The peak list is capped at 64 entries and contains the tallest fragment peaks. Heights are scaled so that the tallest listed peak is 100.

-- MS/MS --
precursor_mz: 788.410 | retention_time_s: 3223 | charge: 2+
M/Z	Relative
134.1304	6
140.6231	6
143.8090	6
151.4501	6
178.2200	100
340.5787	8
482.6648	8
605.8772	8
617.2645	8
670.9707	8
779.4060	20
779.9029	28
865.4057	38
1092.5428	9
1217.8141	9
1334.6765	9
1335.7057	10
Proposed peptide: QIK[+114.0429]NLPEETFSR (very likely, 90%)
Modified residues: a diglycine remnant of ubiquitin on K3
Chemical formula: C68H110N20O23
Monoisotopic mass: 1574.8053 Da
Explained intensity: 36%
Backbone bonds with an ion: 3 of 11
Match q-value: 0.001
From protein: Huntingtin (HTT, P42858)
Neutral mass: 1574.805 Da
Fragment assignments: y7 at 865.4057, y9 +NL at 1092.5428, y10 +K[+114.0429] at 1334.6765, precursor-H2O 2+ at 779.4060, precursor-NH3 2+ at 779.9029

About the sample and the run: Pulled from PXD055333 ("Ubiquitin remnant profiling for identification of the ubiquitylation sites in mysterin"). Organism(s): Homo sapiens. The sample: strain: HEK293T; material: cells; genotype: mysterin RING finger mutant (H4014N) overexpression; extract: K-ε-GG ubiquitin remnant peptide enrichment. The peptides result from digestion with trypsin. Data were collected with HCD fragmentation on Orbitrap Fusion Lumos.